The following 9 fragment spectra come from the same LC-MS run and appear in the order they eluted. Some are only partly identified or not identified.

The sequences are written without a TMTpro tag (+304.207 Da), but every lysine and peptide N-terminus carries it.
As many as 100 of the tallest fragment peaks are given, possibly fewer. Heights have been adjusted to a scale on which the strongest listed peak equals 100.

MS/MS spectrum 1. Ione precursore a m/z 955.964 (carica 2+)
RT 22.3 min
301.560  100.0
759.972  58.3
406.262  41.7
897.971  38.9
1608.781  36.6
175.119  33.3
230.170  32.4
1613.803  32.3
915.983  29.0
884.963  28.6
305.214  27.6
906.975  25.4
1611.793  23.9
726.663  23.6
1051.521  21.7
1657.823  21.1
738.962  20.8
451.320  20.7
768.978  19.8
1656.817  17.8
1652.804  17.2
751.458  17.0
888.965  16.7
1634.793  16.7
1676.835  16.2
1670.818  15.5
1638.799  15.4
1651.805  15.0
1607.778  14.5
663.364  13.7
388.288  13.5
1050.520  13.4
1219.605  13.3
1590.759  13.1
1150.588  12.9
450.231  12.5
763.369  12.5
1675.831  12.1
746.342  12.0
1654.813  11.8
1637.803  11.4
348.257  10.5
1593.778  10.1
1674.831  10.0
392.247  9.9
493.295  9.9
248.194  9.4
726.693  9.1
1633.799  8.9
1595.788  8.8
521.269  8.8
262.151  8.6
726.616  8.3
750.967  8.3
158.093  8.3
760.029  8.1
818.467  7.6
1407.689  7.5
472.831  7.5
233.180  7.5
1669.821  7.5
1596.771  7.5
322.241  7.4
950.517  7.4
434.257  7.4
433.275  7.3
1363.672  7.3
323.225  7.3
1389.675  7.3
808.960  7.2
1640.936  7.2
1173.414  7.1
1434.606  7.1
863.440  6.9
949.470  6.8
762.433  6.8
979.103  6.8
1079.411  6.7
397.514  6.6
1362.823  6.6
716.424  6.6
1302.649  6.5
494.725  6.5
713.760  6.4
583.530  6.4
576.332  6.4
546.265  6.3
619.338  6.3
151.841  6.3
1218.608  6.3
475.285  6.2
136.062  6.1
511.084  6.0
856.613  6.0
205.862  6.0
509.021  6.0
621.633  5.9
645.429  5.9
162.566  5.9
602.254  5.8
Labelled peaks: 175.12 y1, 262.15 y2, 450.23 y4, 521.27 y5, 763.37 y7, 949.47 y9, 1050.52 y10, 406.26 b1, 493.30 b2, 158.09 y1-NH3, 746.34 y7-NH3, 1218.61 y12-H3PO4, 475.29 b2-H2O, 576.33 b3-H2O, 663.36 b4-H3PO4, 762.43 b5-H3PO4, 950.52 b7-H3PO4, 305.21 intact tag, 1051.52 y10 isotope, 1219.61 y12-H3PO4 isotope
Interpretation: TSTS(ph)VTSVNQASTSR selected as M+1
Reliability: 75%
Not ruled out: TST(ph)SVTSVNQASTSR selected as M+1 [20%]
Precursor neutral mass: 1909.913 Da (M+1 peak)

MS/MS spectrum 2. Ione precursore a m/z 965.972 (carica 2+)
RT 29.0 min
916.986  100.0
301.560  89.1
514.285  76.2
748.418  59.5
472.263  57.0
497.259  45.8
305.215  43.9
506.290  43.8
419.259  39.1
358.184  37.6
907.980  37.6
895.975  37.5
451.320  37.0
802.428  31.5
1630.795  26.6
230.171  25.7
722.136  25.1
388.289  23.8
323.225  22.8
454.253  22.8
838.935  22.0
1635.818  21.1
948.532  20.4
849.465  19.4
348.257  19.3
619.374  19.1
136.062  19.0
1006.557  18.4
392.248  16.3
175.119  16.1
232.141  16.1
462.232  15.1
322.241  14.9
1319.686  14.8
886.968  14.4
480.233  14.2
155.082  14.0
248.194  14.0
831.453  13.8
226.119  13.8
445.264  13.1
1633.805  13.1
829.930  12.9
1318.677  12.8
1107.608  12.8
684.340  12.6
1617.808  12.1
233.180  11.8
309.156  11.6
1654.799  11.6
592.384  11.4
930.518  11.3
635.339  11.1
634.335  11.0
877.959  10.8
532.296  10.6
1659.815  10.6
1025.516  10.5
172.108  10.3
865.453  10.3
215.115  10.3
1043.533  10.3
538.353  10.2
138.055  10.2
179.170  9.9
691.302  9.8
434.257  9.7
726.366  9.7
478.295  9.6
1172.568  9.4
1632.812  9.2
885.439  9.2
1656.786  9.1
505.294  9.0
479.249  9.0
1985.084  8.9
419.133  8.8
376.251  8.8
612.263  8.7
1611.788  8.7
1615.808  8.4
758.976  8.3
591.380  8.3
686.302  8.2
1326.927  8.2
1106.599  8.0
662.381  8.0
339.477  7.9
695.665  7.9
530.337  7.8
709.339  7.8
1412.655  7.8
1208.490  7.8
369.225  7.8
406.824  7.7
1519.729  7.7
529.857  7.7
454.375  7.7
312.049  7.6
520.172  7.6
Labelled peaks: 175.12 y1, 232.14 y2, 445.26 y4, 612.26 y5, 419.26 b1, 506.29 b2, 619.37 b3, 748.42 b4, 849.47 b5, 948.53 b6, 1106.60 b8, 1318.68 b10, 215.12 y2-NH3, 514.29 y5-H3PO4, 726.37 y7-H3PO4, 831.45 b5-H2O, 930.52 b6-H2O, 478.30 a2, 591.38 a3, 305.22 intact tag, 592.38 a3 isotope, 1107.61 b8 isotope, 1319.69 b10 isotope
Interpretation: NSLETVGTPDS(ph)GRGR selected as M+1
Reliability: 99%
Mods: phosphorylation on S11
Intensity explained: 28%
Bond coverage: 11 of 14
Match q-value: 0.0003
Precursor neutral mass: 1929.929 Da (M+1 peak)

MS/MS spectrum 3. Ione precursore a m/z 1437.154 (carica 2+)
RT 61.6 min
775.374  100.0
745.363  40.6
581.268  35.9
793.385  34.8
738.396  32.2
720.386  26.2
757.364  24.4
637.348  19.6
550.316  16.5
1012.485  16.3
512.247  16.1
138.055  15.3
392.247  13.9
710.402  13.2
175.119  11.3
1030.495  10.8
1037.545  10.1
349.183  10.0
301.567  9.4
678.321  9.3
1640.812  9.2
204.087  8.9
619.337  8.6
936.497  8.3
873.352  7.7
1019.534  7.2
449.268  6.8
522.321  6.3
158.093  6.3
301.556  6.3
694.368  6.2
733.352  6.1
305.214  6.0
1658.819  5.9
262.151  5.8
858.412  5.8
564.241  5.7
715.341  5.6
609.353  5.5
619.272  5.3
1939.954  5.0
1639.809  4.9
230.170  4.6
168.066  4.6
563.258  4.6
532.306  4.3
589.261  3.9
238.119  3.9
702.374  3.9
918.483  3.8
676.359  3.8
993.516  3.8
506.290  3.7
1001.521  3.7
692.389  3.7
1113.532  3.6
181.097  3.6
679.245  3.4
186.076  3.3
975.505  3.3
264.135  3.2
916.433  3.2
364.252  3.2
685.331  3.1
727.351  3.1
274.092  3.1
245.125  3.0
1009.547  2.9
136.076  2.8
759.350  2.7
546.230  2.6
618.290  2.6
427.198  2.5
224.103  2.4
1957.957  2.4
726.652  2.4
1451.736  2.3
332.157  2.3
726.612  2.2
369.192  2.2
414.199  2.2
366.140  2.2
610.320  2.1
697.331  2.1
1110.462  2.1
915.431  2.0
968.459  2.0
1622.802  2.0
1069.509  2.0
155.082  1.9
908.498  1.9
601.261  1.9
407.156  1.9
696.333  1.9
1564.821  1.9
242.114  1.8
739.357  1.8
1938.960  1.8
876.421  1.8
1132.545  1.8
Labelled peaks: 175.12 y1, 262.15 y2, 349.18 y3, 512.25 y4, 679.25 y5, 873.35 y7, 392.25 b1, 449.27 b2, 550.32 b3, 637.35 b4, 738.40 b5, 936.50 b7, 1037.55 b8, 158.09 y1-NH3, 245.13 y2-NH3, 332.16 y3-NH3, 581.27 y5-H3PO4, 678.32 y6-H3PO4, 775.37 y7-H3PO4, 876.42 y8-H3PO4, 1030.50 y10-H3PO4, 1110.46 y10-H2O, 532.31 b3-H2O, 619.34 b4-H2O, 720.39 b5-H2O, 918.48 b7-H2O, 1019.53 b8-H2O, 364.25 a1, 522.32 a3, 609.35 a4, 710.40 a5, 908.50 a7, 1009.55 a8, 155.08 internal PG, 224.10 internal PGS-H2O, 242.11 internal PGS, 366.14 internal AIT(ph), 414.20 internal PGSTA, 136.08 imm. Y, 305.21 intact tag
Interpretation: SGTSTPTTPGSTAIT(ph)PGTPPS(ph)YSSR selected as M+1
Reliability: 60%
Not ruled out: SGTSTPTTPGS(ph)TAITPGTPPS(ph)YSSR selected as M+1 [10%]; SGTSTPTTPGST(ph)AITPGTPPS(ph)YSSR selected as M+1 [10%]; SGTSTPTTPGSTAIT(ph)PGT(ph)PPSYSSR selected as M+1 [10%]
Precursor neutral mass: 2872.293 Da (M+1 peak)

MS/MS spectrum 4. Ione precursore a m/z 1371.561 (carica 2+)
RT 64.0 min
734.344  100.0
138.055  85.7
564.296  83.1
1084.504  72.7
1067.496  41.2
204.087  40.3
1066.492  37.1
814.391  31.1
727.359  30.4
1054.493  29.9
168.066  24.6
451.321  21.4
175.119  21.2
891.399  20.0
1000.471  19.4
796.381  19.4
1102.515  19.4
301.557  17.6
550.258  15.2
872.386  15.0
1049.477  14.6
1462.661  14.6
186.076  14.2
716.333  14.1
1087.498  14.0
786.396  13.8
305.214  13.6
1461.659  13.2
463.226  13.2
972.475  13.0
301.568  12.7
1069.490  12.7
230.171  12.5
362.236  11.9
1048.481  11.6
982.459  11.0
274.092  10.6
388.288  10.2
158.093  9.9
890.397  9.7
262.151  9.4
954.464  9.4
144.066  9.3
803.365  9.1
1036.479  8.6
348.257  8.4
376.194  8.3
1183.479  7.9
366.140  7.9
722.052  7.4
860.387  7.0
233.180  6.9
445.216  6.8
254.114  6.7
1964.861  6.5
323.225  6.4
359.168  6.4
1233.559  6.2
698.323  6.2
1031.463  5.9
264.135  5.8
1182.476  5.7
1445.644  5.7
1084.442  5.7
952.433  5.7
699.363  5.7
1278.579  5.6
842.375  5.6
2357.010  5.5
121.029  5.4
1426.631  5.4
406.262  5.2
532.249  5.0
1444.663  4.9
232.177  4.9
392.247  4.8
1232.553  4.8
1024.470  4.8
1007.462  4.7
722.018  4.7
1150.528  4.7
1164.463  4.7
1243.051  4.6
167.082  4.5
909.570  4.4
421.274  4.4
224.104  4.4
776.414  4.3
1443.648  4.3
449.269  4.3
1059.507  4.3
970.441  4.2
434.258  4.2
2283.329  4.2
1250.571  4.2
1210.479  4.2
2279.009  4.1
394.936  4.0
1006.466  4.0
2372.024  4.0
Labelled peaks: 175.12 y1, 262.15 y2, 376.19 y3, 463.23 y4, 550.26 y5, 734.34 y7, 1182.48 y11, 362.24 b1, 449.27 b2, 564.30 b3, 727.36 b4, 814.39 b5, 1000.47 b6, 1087.50 b7, 1250.57 b8, 158.09 y1-NH3, 359.17 y3-NH3, 445.22 y4-H2O, 532.25 y5-H2O, 716.33 y7-H2O, 803.37 y8-H3PO4, 890.40 y9-H3PO4, 1084.50 y11-H3PO4, 1164.46 y11-H2O, 796.38 b5-H2O, 982.46 b6-H2O, 1069.49 b7-H2O, 1232.55 b8-H2O, 1461.66 b10-H3PO4, 421.27 a2, 699.36 a4, 786.40 a5, 972.48 a6, 1059.51 a7, 305.21 intact tag, 891.40 y9-H3PO4 isotope, 1183.48 y11 isotope, 1233.56 b8-H2O isotope, 1462.66 b10-H3PO4 isotope
Interpretation: GSDYSWSYQT(ph)PPSS(ph)PSSSNSR selected as M+1
Reliability: 95%
Mods: phosphorylation on T10 and phosphorylation on S14
Intensity explained: 50%
Bond coverage: 15 of 20
Precursor neutral mass: 2741.107 Da (M+1 peak)

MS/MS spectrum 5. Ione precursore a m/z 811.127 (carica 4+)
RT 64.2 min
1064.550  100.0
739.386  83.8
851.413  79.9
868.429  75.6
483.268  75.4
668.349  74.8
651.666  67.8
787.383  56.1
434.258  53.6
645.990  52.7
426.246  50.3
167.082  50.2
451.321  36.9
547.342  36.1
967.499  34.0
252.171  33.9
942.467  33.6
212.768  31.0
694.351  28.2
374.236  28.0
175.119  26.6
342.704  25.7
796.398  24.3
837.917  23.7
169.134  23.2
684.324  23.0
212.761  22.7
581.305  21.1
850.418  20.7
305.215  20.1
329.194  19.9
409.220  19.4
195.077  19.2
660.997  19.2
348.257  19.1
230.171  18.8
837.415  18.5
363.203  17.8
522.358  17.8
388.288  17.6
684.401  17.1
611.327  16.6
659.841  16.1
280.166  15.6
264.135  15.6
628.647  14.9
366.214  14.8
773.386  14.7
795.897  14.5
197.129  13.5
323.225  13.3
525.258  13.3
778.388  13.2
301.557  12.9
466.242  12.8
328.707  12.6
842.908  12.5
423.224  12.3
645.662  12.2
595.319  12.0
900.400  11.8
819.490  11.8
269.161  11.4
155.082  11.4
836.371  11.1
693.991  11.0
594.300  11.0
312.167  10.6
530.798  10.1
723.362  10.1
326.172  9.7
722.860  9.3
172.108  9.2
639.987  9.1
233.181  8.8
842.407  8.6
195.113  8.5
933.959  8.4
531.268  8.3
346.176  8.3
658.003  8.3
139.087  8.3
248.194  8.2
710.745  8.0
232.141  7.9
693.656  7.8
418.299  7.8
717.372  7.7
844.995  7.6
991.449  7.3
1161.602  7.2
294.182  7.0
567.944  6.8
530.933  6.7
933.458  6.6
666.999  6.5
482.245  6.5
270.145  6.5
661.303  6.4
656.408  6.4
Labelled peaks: 175.12 y1, 232.14 y2, 329.19 y3, 426.25 y4, 483.27 y5, 611.33 y6, 668.35 y7, 739.39 y8, 868.43 y9, 967.50 y10, 1064.55 y11, 1161.60 y12, 581.31 y12++, 434.26 b1, 547.34 b2, 684.40 b3, 342.70 b3++, 530.80 b6++, 595.32 b7++, 659.84 b8++, 836.37 b11++, 900.40 b12++, 312.17 y3-NH3, 409.22 y4-NH3, 466.24 y5-NH3, 594.30 y6-NH3, 850.42 y9-H2O, 694.35 b9-H3PO4++, 722.86 b10-H3PO4++, 787.38 b11-H3PO4++, 991.45 b14-H3PO4++, 656.41 a3, 155.08 internal GP, 169.13 internal PV-CO, 195.11 internal PP, 197.13 internal PV, 294.18 internal PPV, 326.17 internal PVE, 423.22 internal PPVE, 305.22 intact tag, 723.36 b10-H3PO4++ isotope
Interpretation: ELHYGREES(ph)GEQLS(ph)PPVEAGQGPPGR selected as M+1
Reliability: 99%
Mods: phosphorylation on S9 and phosphorylation on S14
Intensity explained: 51%
Bond coverage: 20 of 25
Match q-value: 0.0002
Precursor neutral mass: 3240.479 Da (M+1 peak)

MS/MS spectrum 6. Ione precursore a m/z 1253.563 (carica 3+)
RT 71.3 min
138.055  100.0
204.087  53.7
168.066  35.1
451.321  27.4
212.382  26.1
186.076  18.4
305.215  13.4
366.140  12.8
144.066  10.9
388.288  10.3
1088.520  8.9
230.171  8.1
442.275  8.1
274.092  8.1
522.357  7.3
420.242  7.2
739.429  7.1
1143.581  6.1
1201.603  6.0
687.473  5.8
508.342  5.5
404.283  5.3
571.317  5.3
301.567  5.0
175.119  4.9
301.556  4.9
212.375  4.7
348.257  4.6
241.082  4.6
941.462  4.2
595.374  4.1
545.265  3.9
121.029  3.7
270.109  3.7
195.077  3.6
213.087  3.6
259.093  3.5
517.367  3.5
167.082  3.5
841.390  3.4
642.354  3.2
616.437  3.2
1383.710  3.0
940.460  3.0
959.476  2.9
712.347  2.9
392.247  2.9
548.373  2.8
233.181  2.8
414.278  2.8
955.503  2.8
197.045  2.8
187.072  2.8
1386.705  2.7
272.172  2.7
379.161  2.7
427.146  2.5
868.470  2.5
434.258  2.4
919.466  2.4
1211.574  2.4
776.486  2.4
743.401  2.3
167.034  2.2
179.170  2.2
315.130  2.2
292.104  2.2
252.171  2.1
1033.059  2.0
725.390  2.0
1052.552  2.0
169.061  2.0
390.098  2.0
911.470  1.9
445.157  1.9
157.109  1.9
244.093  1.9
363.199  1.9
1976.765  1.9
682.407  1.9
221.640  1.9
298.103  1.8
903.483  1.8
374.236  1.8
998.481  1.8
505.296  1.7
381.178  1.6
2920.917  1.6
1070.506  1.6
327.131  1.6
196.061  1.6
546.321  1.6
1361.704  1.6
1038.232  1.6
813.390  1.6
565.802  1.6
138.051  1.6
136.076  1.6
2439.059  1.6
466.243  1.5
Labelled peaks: 451.32 y1, 508.34 y2, 595.37 y3, 682.41 y4, 739.43 y5, 868.47 y6, 955.50 y7, 1143.58 y9, 1386.71 y12, 442.28 b1, 221.64 b1++, 571.32 b2, 642.35 b3, 743.40 b4, 959.48 b6, 1088.52 b7, 1201.60 b8, 725.39 b4-H2O, 363.20 b4-H2O++, 941.46 b6-H2O, 1070.51 b7-H2O, 1383.71 b10-H3PO4, 414.28 a1, 305.22 intact tag
Interpretation: HEATSEEILS(ph)PPSDS(ph)GGPDGSVTSSEGSSGK selected as M+2
Reliability: 45%
Not ruled out: HEATSEEILS(ph)PPS(ph)DSGGPDGSVTSSEGSSGK selected as M+2 [40%]; HEATSEEILSPPS(ph)DS(ph)GGPDGSVTSSEGSSGK selected as M+2 [5%]
Precursor neutral mass: 3757.667 Da (M+2 peak)

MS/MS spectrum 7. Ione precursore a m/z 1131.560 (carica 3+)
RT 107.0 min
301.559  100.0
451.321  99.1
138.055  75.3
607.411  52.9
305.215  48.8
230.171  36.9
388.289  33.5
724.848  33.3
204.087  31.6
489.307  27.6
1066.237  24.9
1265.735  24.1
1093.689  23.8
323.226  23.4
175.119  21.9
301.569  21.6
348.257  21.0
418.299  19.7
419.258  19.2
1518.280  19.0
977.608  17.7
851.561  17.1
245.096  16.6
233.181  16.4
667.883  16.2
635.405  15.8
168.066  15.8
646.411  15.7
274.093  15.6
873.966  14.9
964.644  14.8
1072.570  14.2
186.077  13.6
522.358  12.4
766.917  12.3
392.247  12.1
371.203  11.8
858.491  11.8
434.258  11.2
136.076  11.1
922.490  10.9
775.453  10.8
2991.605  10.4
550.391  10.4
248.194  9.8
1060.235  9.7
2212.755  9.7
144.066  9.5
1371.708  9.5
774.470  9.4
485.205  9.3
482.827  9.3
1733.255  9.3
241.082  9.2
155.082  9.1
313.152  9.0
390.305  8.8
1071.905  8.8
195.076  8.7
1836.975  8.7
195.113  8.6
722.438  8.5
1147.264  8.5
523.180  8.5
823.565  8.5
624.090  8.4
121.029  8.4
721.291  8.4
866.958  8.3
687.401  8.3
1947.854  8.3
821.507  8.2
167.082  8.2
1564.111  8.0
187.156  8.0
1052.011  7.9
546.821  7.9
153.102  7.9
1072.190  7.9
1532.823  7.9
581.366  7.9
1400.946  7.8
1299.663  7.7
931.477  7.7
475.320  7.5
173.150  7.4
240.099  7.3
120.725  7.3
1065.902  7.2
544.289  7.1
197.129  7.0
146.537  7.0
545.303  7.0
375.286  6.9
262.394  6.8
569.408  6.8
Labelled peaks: 451.32 y1, 550.39 y2, 607.41 y3, 722.44 y4, 821.51 y5, 977.61 y6, 489.31 y6++, 546.82 y7++, 667.88 y9++, 419.26 b1, 851.56 b2, 964.64 b3, 482.83 b3++, 1093.69 b4, 1265.74 b6, 1532.82 y11-H3PO4, 766.92 y11-H3PO4++, 873.97 y13-H3PO4++, 931.48 y14-H3PO4++, 823.57 a2, 371.20 internal DRV, 305.22 intact tag
Interpretation: NKLEGDS(ph)DVDS(ph)ELEDRVDGVK selected as M+1
Reliability: 99%
Mods: phosphorylation on S7 and phosphorylation on S11
Intensity explained: 31%
Bond coverage: 13 of 20
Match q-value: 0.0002
Precursor neutral mass: 3391.658 Da (M+1 peak)

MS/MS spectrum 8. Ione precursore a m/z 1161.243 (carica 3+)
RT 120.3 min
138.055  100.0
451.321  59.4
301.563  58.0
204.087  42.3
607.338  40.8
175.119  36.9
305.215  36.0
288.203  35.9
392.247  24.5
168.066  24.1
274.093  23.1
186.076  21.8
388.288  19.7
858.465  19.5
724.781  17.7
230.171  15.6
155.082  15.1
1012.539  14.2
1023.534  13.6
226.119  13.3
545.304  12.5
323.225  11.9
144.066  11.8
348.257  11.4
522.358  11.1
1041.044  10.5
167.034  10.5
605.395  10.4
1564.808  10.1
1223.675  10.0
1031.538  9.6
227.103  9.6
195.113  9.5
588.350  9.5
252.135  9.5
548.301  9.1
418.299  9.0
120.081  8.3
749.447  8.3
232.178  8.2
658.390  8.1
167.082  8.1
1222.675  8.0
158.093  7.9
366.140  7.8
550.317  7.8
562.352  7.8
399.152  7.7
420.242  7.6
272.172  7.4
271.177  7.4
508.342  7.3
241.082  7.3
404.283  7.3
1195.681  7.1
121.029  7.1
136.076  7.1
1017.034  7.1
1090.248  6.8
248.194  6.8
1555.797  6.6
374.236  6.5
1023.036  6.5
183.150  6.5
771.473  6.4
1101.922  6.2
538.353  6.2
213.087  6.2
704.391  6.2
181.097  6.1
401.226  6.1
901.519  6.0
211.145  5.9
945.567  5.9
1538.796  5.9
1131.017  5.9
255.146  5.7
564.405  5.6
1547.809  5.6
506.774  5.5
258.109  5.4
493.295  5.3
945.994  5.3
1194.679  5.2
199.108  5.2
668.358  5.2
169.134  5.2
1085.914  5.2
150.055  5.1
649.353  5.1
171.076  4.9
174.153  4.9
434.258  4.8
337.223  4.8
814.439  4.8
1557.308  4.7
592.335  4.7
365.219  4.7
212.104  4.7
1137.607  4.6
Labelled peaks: 175.12 y1, 288.20 y2, 545.30 y5, 658.39 y6, 771.47 y7, 392.25 b1, 493.30 b2, 550.32 b3, 607.34 b4, 704.39 b5, 858.47 b7, 1012.54 b9, 1222.68 b11, 158.09 y1-NH3, 271.18 y2-NH3, 1194.68 a11, 212.10 internal GGP, 252.14 internal GPP, 258.11 internal GAE, 365.22 internal PGPL, 305.22 intact tag, 1195.68 a11 isotope, 1223.68 b11 isotope
Interpretation: STGGPPGPGPLPGPQGLSSSS(ph)GS(ph)RELLGAELR selected as M+2
Reliability: 15%
Not ruled out: STGGPPGPGPLPGPQGLSSS(ph)SGS(ph)RELLGAELR selected as M+2 [10%]; STGGPPGPGPLPGPQGLS(ph)SSSGS(ph)RELLGAELR selected as M+2 [10%]; STGGPPGPGPLPGPQGLS(ph)S(ph)SSGSRELLGAELR selected as M+2 [10%]
Precursor neutral mass: 3480.707 Da (M+2 peak)

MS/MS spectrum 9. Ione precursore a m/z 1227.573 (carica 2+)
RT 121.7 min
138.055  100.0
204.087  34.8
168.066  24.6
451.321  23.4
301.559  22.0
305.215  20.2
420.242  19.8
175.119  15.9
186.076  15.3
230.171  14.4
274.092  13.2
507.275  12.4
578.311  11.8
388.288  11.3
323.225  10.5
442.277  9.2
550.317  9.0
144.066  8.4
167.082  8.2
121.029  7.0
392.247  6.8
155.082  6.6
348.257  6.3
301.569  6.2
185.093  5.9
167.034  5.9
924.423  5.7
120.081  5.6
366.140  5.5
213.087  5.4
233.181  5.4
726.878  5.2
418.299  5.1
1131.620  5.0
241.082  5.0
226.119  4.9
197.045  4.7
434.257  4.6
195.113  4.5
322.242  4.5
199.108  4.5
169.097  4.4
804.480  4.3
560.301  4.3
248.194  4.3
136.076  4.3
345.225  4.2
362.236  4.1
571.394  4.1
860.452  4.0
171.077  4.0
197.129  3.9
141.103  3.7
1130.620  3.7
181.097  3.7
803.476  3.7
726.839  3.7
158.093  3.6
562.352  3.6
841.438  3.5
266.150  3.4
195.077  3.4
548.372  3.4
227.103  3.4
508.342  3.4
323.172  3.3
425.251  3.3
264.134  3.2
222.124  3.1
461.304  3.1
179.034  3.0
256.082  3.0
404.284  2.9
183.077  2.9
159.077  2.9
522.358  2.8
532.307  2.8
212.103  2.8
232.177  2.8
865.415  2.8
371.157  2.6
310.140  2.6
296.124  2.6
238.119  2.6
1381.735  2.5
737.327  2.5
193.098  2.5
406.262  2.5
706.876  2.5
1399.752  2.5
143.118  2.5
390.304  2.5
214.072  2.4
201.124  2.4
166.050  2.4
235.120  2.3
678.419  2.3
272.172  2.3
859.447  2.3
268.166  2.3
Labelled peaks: 175.12 y1, 345.23 y3, 442.28 y4, 803.48 y7, 1130.62 y10, 420.24 b1, 507.28 b2, 578.31 b3, 158.09 y1-NH3, 425.25 y4-NH3, 560.30 b3-H2O, 859.45 b6-H3PO4, 392.25 a1, 550.32 a3, 120.08 imm. F, 305.22 intact tag, 804.48 y7 isotope, 860.45 b6-H3PO4 isotope, 1131.62 y10 isotope
Interpretation: DSAPTT(ph)PTS(ph)PTEFLTPGLR selected as M+2
Reliability: 35%
Not ruled out: DSAPT(ph)TPTS(ph)PTEFLTPGLR selected as M+2 [25%]; DSAPTT(ph)PT(ph)SPTEFLTPGLR selected as M+2 [5%]; DSAPTTPT(ph)S(ph)PTEFLTPGLR selected as M+2 [5%]
Precursor neutral mass: 2453.131 Da (M+2 peak)

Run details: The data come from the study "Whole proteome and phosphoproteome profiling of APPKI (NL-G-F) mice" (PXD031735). This sample is of Mus musculus origin. Brain proteome and phosphoproteome of APP knock-in (NL-G-F) mice were profiled with TMT labelling and compared with wild type controls to understand molecular changes in amyloid pathology. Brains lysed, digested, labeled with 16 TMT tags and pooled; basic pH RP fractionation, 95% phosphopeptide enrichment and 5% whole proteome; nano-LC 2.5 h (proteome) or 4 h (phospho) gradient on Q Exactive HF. Sample details: material: brain. Proteins were cut into peptides with trypsin. Run on Q Exactive HF, fragmented with HCD.